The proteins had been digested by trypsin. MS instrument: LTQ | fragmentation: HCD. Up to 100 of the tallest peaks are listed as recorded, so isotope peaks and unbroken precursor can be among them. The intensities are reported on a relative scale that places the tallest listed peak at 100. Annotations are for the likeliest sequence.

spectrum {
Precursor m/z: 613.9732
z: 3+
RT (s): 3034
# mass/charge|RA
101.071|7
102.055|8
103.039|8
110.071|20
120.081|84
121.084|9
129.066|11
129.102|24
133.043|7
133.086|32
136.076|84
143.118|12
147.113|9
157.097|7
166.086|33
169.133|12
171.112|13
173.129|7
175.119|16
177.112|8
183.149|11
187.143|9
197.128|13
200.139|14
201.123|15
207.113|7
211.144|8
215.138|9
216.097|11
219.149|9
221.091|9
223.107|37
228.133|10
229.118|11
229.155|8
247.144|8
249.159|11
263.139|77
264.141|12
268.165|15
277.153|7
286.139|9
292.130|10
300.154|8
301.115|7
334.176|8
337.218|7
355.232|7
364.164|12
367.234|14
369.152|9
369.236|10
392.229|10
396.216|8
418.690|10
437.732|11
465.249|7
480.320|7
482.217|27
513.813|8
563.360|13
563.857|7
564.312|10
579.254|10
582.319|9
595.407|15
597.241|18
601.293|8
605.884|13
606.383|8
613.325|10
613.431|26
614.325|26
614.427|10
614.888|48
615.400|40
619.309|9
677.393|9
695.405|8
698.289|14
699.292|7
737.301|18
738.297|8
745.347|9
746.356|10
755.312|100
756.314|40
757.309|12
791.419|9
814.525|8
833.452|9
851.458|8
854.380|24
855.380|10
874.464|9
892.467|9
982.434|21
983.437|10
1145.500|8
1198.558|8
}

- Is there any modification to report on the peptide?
  The answer is yes: carbamidomethylation on C16.

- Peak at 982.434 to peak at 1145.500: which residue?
  The spacing comes out at 163.066. That corresponds to tyrosine (Y), residue mass 163.063.

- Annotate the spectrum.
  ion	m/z
y1	175.119
y3	482.217
y4	597.241
y5	698.289
y6	755.312
y7	854.380
y9	982.434
y10	1145.500
b2	129.066
b3	216.097
b7	582.319
b8	695.405
y6-18	737.301
y6-18(2+)	369.152
y7-18(2+)	418.690
b6-18	465.249
b7-18	564.312
b8-18	677.393
a2	101.071
internal-GAV	228.133
internal-PVA	268.165
internal-YGA	292.130
internal-LYG	334.176
internal-PVAV	367.234
internal-PVAVL	480.320
imm F	120.081
imm C(cam)	133.043
imm Y	136.076
imm F isotope	121.084
y5 isotope	699.292
y6 isotope	756.314
y7 isotope	855.380
y9 isotope	983.437

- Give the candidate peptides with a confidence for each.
  AGSPVAVLYGAVGTDC[+57.0215]FR (prob. 99%)
Further peaks fit a co-eluting peptide: KYEPTIGVEVHPLDFFTNC[+57.0215]GK, 4+, precursor 613.56. Ions: y1 147.113, y3 364.164, y5 579.254, b5 619.309, y10 1198.558